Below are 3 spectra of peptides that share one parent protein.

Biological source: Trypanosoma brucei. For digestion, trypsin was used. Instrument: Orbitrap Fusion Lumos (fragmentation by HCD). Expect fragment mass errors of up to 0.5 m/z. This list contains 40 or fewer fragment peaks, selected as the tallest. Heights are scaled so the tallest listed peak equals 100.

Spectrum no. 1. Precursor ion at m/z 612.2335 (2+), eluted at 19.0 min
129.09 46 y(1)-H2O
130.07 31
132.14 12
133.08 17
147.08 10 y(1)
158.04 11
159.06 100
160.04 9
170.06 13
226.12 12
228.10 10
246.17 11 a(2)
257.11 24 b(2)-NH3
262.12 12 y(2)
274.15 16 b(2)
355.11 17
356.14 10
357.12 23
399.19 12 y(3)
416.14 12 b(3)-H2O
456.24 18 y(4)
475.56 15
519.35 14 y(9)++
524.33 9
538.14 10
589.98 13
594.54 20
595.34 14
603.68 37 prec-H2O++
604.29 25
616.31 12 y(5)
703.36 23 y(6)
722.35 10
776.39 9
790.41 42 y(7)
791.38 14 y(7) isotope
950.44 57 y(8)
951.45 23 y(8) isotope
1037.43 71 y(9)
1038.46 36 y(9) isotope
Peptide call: WSC[Carbamidomethyl]SSC[Carbamidomethyl]GHDK [99%]

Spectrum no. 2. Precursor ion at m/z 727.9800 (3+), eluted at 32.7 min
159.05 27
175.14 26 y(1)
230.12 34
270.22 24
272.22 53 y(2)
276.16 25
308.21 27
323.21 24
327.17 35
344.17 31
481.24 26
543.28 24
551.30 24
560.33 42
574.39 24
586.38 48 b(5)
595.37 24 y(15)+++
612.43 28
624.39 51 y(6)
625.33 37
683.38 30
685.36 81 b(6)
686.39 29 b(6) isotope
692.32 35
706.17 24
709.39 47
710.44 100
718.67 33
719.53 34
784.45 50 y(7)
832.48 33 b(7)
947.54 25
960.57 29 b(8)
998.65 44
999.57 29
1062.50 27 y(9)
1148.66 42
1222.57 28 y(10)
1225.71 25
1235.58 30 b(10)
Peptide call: RNEADVFQC[Carbamidomethyl]DYC[Carbamidomethyl]GSAHPR [99%]

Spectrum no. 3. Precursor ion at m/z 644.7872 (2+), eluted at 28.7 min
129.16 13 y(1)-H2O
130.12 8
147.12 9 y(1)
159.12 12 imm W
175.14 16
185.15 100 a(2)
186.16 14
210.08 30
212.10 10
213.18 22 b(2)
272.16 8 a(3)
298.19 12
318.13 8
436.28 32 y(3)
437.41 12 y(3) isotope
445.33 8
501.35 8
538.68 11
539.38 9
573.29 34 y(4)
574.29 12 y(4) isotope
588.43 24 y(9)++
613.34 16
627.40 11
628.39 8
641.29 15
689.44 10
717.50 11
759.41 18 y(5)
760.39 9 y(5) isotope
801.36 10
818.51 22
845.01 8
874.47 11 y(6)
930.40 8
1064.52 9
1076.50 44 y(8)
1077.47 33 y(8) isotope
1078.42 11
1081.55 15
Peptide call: LVSDDWHC[Carbamidomethyl]EK [99%]

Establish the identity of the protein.
RanBP2-type domain-containing protein (Tb10.70.1120, Q38B22).

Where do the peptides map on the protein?
WSCSSCGHDK (258-267), RNEADVFQCDYCGSAHPR (606-623), LVSDDWHCEK (678-687).

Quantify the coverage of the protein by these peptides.
That is 38 of 1003 residues, so 4%.